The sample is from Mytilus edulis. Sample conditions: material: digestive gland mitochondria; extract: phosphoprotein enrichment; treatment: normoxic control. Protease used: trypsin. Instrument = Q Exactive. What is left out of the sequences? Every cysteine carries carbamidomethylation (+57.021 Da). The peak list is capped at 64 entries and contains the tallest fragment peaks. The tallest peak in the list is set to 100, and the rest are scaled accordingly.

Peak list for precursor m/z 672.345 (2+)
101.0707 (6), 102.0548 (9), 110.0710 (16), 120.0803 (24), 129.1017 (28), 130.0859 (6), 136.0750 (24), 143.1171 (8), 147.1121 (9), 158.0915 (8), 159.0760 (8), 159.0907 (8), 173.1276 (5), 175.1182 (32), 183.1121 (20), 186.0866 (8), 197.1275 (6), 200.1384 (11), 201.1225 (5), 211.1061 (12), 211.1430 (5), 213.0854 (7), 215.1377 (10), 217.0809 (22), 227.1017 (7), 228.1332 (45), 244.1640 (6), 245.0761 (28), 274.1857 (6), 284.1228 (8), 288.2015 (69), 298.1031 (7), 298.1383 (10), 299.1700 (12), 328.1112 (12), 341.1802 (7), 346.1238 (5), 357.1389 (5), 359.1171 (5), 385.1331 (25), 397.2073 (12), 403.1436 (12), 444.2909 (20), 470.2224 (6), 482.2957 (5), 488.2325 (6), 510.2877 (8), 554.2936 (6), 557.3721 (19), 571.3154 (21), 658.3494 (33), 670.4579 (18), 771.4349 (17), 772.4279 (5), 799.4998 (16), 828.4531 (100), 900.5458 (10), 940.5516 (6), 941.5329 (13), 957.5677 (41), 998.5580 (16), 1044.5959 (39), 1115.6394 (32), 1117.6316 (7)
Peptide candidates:
1. DETGIGLSPADIR, 0.99
Elemental formula: C56H94N16O22
Intensity explained: 52%
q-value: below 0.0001
Precursor neutral mass: 1342.675 Da
Labelled peaks: 102.05 [imm. E], 158.09 [y1-NH3+], 159.08 [internal-TG], 173.13 [internal-LS-CO], 175.12 [y1+], 183.11 [internal-LS-H2O], 201.12 [internal-LS], 217.08 [a2+], 228.13 [internal-GIG], 245.08 [b2+], 284.12 [internal-PAD], 288.20 [y2+], 328.11 [b3-H2O+], 346.12 [b3+], 385.13 [b4-H2O+], 397.21 [internal-PADI], 403.14 [b4+], 554.29 [y5-NH3+], 571.32 [y5+], 658.35 [y6+], 771.43 [y7+], 828.45 [y8+], 941.53 [y9+], 998.56 [y10+]